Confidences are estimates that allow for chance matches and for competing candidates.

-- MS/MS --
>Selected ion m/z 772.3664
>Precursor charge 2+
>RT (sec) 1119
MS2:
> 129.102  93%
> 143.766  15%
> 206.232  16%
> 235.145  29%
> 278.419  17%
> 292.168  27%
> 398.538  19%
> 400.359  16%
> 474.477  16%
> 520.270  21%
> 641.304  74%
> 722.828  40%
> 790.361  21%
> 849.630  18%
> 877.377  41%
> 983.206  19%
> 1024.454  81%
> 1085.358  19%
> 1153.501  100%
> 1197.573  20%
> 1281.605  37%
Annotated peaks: 235.145 a2+ | 520.270 b4+ | 641.304 y10++ | 722.828 y11++ | 790.361 y6+ | 877.377 y7+ | 1024.454 y8+ | 1153.501 y9+ | 1281.605 y10+
Suggested sequence: VYKEFSEEDEIR, 0.99
PTMs: none; Molecular formula: C68H102N16O25; Calculated monoisotopic mass: 1542.7202 Da; Precursor mass error: -1.3 ppm; Share of listed intensity explained: 60%; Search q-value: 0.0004; Protein's organism: Eubacterium maltosivorans; Precursor neutral mass: 1542.718 Da

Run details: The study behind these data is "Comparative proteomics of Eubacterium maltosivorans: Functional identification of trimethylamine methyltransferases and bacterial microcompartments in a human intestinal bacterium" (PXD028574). This one is from Eubacterium maltosivorans. Conditions of this sample: material: cells; medium: basal medium with 2.5 g/L peptone and 2.5 g/L yeast extract; time: late exponential phase. Proteolysis was carried out with trypsin. Which instrument and fragmentation? Orbitrap Exploris 480 and HCD.